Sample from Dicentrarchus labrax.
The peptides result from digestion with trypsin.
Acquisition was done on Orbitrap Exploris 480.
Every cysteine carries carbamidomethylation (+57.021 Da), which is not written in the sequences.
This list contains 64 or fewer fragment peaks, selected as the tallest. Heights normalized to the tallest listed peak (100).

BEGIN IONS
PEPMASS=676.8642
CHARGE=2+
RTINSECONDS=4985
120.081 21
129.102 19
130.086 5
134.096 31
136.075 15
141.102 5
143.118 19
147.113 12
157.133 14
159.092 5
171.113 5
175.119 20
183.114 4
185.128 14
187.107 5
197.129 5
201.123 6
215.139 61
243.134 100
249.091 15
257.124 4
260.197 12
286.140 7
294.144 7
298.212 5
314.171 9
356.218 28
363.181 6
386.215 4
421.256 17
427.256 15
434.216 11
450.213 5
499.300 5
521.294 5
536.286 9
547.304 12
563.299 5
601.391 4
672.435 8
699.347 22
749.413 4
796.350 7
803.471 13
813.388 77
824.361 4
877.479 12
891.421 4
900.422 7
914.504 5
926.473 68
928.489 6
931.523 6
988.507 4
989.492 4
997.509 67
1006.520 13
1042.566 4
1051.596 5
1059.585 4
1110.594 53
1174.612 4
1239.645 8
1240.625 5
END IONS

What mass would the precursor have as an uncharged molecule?
The m/z less the proton mass (1.00728), all multiplied by 2, is 1351.714 Da.

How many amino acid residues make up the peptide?
Residues: 11.

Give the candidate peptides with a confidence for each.
  LELAINYDFVR 0.99

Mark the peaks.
{"y1": 175.119, "y3": 421.256, "y4": 536.286, "y5": 699.347, "y6": 813.388, "y7": 926.473, "y8": 997.509, "y9": 1110.594, "y10": 1239.645, "b2": 243.134, "b3": 356.218, "b4": 427.256, "a2": 215.139, "int LA-CO": 157.133, "int LA": 185.128, "int LAI": 298.212, "int ELA": 314.171, "immonium F": 120.081, "immonium Y": 136.075}

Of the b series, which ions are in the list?
b2, b3 and b4.

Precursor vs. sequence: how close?
The m/z should be 676.8641 in theory, so the error is +0.2 ppm.

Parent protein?
C-type lectin domain-containing protein (A0A8C4DMR5), residues 130 to 140 (other genes whose proteins hold it: 2).